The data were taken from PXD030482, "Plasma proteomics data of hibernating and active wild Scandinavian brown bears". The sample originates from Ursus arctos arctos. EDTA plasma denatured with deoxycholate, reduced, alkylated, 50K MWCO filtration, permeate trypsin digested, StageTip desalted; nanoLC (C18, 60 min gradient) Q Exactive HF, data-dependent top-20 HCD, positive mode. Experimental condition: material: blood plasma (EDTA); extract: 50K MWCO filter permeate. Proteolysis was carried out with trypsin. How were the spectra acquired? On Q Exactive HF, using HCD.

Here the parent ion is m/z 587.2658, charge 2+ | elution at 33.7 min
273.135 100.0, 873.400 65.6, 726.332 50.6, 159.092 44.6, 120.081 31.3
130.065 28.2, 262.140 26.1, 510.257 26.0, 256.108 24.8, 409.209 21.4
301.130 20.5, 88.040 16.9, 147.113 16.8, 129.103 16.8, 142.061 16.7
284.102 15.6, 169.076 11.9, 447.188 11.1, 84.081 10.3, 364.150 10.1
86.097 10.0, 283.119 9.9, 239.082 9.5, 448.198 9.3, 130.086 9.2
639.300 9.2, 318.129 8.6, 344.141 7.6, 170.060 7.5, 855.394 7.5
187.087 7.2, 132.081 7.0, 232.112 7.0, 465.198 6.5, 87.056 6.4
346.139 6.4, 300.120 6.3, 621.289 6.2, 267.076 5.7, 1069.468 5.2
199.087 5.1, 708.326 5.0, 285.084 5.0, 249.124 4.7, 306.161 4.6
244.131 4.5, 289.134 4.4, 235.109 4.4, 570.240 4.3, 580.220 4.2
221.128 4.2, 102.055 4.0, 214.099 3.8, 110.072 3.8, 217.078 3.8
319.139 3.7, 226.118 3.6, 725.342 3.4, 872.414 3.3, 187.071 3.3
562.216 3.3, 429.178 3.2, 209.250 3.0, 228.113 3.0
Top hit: NWFSETFN(deam)K [0.99]
Mods: deamidation on N8 | Molecular formula: C55H72N12O17 | Calculated monoisotopic mass: 1172.5138 Da | Precursor error: +2.7 ppm | Matched intensity: 70% | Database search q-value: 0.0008 | Measured neutral mass: 1172.517 Da | Order not fixed by the main ion series: N1-W2
What each peak is: 84.081 immonium K-NH3; 87.056 a1; 102.055 immonium E; 120.081 immonium F; 129.103 y1-H2O; 130.086 y1-NH3; 147.113 y1; 159.092 immonium W; 221.128 internal TF-CO; 235.109 internal FS; 244.131 y2-H2O; 249.124 internal TF; 262.140 y2; 273.135 a2; 283.119 b2-H2O; 284.102 b2-NH3; 300.120 internal SET-H2O; 301.130 b2; 318.129 internal SET; 346.139 internal FSE-H2O; 364.150 internal FSE; 409.209 y3; 448.198 b3; 465.198 internal FSET; 510.257 y4; 621.289 y5-H2O; 639.300 y5; 708.326 y6-H2O; 726.332 y6; 855.394 y7-H2O; 873.400 y7